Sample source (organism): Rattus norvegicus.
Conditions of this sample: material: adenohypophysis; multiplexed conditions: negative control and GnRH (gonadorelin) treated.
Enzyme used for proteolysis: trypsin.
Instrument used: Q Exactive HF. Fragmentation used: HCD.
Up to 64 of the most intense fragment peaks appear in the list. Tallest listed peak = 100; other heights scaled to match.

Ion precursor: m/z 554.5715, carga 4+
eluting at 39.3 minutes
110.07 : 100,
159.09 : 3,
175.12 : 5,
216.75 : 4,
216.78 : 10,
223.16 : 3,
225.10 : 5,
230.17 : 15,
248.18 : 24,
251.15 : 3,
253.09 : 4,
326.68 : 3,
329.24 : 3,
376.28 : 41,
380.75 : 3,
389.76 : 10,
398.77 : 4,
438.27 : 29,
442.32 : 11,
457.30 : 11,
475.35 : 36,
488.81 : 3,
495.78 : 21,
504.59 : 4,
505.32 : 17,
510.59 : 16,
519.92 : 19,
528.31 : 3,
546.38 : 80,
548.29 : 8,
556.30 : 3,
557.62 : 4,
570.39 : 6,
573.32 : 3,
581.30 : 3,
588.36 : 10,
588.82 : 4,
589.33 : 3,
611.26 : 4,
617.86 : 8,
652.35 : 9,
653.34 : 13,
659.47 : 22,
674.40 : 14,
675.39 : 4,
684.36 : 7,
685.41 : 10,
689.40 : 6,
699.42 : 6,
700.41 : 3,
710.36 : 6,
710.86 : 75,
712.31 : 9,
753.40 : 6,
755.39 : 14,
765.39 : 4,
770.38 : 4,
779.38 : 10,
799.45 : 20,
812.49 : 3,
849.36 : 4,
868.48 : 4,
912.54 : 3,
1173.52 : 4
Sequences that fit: {"(tmt)-YYQAILEENK(tmt)EK(tmt)": 0.90}
Modified residues: a TMT 6/10/11-plex tag on the N-terminus, a TMT 6/10/11-plex tag on K10 and a TMT 6/10/11-plex tag on K12; Calculated mass: 2214.2505 Da; Explained intensity: 16%; Bonds covered: 8 of 11; Protein match: Tubulin tyrosine ligase like 12 (Ttll12, D4A1Q9); Protein positions: 322-333; Protein's organism: Rattus norvegicus
Assignments: 376.28 -> y1, 505.32 -> y2, 488.81 -> y4^2, 617.86 -> y6^2, 674.40 -> y7^2, 556.30 -> b2, 684.36 -> b3, 755.39 -> b4, 868.48 -> b5, 528.31 -> a2, 230.17 -> intact tag